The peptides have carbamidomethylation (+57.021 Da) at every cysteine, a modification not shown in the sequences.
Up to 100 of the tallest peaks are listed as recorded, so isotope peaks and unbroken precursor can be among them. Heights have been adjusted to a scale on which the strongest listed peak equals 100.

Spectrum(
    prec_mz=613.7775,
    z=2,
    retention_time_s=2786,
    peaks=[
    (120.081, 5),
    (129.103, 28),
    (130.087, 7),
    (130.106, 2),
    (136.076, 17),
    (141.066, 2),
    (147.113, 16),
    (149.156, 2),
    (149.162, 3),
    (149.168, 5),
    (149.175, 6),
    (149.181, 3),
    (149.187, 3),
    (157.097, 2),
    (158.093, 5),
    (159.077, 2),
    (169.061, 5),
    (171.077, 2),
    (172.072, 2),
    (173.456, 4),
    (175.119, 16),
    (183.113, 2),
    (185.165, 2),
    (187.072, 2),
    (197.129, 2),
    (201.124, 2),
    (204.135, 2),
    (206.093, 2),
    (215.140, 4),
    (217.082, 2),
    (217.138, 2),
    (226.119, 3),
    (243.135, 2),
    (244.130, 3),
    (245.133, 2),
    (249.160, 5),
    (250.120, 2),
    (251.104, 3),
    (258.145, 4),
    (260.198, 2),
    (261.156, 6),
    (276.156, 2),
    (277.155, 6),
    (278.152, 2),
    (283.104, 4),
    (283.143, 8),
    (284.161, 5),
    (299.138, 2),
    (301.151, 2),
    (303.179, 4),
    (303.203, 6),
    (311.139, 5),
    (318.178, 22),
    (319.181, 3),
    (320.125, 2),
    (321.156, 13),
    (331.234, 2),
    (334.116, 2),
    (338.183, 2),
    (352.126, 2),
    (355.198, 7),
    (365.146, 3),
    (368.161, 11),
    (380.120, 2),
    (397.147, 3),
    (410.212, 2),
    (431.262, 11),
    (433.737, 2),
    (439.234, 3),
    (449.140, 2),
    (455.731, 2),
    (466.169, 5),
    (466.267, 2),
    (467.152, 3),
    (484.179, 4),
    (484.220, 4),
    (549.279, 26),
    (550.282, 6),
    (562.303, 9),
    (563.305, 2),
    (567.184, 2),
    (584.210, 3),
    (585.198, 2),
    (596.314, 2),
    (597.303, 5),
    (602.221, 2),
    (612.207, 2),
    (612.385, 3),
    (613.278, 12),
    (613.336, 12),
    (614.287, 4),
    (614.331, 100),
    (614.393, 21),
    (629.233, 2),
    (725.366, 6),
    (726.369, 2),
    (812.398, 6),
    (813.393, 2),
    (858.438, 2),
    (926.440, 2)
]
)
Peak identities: 129.10 is y1-H2O, 318.18 is y3, 136.08 is immonium Y, 147.11 is y1, 431.26 is y4, 562.30 is y5, 130.09 is y1-NH3, 725.37 is y6, 812.40 is y7, 261.16 is y2, 169.06 is b2-H2O, 283.10 is b3-H2O, 484.18 is b5-H2O, 365.15 is NSY internal, 244.13 is y2-NH3, 397.15 is b4-H2O, 319.18 is y3 isotope, 301.15 is y3-NH3, 563.31 is y5 isotope, 726.37 is y6 isotope, 187.07 is b2, 130.11 is y1-H2O isotope, 926.44 is y8, 159.08 is a2
Match: EGNNSYMIGNK
Estimated probability: 99%
PTMs: none; Formula: C50H79N15O19S; Calculated mass: 1225.5397 Da; Precursor mass error: +0.6 ppm; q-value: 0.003; Protein: Hep/Hag repeat protein (HMPREF0397_0351, D5RAW6); Protein positions: 165-175; Species: Fusobacterium nucleatum; Observed mass: 1225.540 Da; Peptide ends: one end was not made by the enzyme; Residues whose order the peaks leave open: E1-G2

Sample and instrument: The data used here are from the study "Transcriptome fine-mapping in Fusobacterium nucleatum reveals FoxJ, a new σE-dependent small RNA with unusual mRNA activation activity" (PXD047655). The analysed material came from Fusobacterium nucleatum subsp. nucleatum ATCC 23726. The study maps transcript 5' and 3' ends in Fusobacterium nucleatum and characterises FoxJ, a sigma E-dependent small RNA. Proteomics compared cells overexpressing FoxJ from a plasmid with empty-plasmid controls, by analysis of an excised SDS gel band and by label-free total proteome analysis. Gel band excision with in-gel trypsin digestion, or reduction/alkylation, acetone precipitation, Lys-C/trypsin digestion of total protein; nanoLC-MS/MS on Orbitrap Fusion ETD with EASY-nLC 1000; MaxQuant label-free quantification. Experimental condition: strain: ATCC 23726; material: cells; genome: NZ_CP028109.1. The sample was digested using trypsin. Fragmentation was carried out by HCD, with Orbitrap Fusion as the instrument.